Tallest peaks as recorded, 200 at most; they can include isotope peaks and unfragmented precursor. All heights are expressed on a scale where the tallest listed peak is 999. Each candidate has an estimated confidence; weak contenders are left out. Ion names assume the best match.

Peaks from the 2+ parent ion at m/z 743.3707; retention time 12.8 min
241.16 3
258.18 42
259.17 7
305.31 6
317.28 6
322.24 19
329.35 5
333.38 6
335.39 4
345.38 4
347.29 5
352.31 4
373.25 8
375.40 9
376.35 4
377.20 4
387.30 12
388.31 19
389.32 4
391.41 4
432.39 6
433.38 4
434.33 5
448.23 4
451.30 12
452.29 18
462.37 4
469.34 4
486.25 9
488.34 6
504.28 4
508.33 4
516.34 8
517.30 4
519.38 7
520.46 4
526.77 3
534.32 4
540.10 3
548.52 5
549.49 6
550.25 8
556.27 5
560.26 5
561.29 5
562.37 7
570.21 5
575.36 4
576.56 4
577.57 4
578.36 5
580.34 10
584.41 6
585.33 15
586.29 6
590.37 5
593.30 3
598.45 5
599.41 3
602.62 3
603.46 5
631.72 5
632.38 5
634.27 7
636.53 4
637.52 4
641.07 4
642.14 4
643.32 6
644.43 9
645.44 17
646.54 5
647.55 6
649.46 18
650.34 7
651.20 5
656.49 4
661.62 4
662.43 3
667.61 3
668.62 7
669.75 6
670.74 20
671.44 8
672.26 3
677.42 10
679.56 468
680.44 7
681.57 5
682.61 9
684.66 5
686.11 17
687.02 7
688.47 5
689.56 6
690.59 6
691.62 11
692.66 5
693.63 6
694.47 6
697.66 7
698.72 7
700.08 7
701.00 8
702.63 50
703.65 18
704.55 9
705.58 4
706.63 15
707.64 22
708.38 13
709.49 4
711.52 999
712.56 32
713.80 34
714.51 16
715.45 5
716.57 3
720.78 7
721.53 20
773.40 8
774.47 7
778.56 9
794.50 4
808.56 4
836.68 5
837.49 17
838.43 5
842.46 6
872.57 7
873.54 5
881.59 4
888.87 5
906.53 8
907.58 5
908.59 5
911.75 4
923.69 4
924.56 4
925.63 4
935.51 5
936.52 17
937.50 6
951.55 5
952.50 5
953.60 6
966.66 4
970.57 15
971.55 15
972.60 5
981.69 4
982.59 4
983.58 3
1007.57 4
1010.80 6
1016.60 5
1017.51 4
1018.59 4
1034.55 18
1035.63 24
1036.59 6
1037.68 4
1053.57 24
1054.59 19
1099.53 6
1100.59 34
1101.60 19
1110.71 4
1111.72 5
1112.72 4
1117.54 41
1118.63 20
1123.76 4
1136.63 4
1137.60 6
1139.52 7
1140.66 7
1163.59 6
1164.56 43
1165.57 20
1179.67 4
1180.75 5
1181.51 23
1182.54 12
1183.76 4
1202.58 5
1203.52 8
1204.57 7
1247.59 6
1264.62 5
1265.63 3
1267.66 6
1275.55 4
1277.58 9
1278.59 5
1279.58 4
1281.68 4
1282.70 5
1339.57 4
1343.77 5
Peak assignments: 1035.63 [b6]; 1164.56 [b7 +E]; 1036.59 [b6 isotope]; 1165.57 [b7 isotope]
Suggested sequence: [iTRAQ8plex]-M[Oxidation]QQEVVEM[Oxidation]R 90%
Modifications: an iTRAQ 8-plex tag on the N-terminus, oxidation on M1 and oxidation on M8
Formula: C53[13C]7H104N17[15N]O21S2
Monoisotopic mass: 1484.7270 Da
Matched intensity: 3%
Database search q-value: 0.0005
Order not shown by the fragments: M1-V6, M8-R9

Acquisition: The specimen is from Rattus rattus. Sample conditions: material: INS-1E insulinoma cells; strain: INS-1E. The peptides result from digestion with trypsin. The instrument in this experiment was LTQ Orbitrap Velos; ions were fragmented by CID. Fragment m/z values are accurate only to about 0.5.